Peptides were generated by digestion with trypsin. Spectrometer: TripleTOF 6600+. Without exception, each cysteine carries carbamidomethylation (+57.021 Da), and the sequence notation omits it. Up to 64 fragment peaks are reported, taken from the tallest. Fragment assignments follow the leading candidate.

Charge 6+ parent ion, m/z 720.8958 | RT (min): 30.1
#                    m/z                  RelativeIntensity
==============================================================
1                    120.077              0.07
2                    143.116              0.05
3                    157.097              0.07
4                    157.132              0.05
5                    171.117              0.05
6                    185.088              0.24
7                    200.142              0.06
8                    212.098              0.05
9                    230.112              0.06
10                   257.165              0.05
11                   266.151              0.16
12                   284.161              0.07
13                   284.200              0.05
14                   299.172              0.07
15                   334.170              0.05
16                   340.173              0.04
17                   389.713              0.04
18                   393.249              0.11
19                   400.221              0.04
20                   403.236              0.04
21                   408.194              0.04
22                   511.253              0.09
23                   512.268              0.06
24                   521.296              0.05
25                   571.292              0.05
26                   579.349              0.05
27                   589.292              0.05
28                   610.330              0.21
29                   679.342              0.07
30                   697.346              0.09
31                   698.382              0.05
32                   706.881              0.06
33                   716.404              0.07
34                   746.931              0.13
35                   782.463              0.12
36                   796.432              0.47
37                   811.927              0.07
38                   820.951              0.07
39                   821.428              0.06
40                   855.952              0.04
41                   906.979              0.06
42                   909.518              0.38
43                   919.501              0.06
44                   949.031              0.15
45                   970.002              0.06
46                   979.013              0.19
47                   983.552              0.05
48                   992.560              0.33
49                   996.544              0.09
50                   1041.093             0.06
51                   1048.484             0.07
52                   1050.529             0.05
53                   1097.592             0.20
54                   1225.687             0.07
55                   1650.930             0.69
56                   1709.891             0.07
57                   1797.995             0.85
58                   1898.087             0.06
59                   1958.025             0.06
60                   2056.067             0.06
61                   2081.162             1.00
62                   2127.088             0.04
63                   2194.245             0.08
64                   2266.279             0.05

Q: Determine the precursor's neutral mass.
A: By the relation M = (m/z − 1.00728) × 6, M is 4319.331 Da.

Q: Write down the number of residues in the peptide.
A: It contains 40 residues.

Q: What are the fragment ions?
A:
- y3 +FVK, 393.249
- y5 +SV, 579.349
- y6 +H, 716.404
- y13++, 746.931
- y14++ +A, 782.463
- y15 +S, 1650.930
- y16 +F, 1797.995
- y17++ +V, 949.031
- y18++ +S, 992.560
- y19 +P, 2081.162
- y19++, 1041.093
- y20 +L, 2194.245
- b4, 511.253
- b5 +V, 610.330
- b7 +SV, 796.432
- b8 +I, 909.518
- b9 +S, 996.544
- b10 +T, 1097.592
- b11 +K, 1225.687
- b18++, 979.013
- b19 +V, 2056.067
- b20 +A, 2127.088
- y18-H2O++, 983.552
- b6-H2O, 679.342
- b6-H2O++, 340.173
- b7-H2O++, 389.713
- b15-H2O++, 811.927
- b16-H2O, 1709.891
- b16-NH3++, 855.952
- b18-H2O++, 970.002
- int QT, 230.112
- int PSV-H2O, 266.151
- int PSV, 284.161
- int QVA, 299.172
- int TQVA, 400.221

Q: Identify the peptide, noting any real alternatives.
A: [Acetyl]-SRPQVSVISTKGEQTSTQVALPSVFSAPVRPDIVHSVFVK
Confidence: 0.99